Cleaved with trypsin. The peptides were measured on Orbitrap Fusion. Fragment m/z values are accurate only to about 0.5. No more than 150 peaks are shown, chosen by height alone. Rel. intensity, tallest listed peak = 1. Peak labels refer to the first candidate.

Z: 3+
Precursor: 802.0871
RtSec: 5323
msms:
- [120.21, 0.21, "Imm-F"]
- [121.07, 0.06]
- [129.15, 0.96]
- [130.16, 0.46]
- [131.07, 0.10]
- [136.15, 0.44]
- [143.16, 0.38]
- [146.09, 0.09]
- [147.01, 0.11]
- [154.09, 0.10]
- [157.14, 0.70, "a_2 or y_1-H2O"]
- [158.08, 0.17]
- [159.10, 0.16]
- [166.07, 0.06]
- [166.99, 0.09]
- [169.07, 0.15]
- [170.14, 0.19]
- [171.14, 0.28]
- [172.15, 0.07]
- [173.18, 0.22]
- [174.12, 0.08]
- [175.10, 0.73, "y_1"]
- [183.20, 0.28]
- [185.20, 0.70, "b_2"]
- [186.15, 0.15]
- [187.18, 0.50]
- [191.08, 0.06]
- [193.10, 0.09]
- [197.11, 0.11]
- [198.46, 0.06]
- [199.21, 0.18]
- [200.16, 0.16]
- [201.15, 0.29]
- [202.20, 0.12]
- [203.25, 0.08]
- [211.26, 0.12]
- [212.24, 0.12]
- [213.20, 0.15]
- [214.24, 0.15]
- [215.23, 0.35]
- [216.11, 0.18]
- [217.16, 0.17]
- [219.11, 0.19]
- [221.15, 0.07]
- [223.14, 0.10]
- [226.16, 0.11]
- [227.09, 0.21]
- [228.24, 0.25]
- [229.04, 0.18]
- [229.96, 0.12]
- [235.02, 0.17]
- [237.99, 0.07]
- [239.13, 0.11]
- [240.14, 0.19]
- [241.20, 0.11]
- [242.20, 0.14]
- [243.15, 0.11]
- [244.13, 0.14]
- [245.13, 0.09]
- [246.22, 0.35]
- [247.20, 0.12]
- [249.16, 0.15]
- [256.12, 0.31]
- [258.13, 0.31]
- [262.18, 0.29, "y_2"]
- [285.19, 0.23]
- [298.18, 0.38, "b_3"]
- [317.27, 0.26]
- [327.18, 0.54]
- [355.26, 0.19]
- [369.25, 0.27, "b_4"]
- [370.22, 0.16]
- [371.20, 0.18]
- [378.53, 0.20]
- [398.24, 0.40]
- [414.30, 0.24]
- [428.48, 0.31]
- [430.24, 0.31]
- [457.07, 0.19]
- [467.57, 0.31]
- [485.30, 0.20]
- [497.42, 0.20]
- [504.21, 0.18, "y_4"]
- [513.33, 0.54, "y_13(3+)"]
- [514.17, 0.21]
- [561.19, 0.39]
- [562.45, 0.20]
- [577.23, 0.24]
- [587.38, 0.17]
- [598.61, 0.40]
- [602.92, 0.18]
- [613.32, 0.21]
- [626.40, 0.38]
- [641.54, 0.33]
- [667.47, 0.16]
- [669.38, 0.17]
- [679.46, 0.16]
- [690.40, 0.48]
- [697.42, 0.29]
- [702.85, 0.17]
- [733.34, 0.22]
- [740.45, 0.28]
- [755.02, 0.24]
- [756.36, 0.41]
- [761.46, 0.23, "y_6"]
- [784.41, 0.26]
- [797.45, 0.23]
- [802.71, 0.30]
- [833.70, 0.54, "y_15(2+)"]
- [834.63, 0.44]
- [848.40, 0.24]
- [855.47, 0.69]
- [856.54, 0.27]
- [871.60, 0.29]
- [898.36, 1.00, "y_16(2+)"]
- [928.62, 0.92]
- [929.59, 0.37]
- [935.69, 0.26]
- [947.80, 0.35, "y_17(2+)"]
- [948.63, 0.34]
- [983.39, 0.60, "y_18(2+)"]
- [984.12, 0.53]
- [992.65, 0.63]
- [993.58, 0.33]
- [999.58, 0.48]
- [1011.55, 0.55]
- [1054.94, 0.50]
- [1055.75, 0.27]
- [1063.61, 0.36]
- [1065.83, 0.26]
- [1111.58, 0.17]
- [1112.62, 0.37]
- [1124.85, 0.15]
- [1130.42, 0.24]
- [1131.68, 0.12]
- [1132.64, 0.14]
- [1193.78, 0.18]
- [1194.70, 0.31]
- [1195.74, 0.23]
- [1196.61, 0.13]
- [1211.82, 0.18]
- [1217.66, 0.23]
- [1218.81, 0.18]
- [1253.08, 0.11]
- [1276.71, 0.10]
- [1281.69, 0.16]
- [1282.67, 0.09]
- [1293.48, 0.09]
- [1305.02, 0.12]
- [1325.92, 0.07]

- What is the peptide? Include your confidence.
  AILAAAVEGAQVDFDTATRIESR
P(correct): 0.99
Close rivals: n/a

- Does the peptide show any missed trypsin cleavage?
  Uncut after R19; total 1.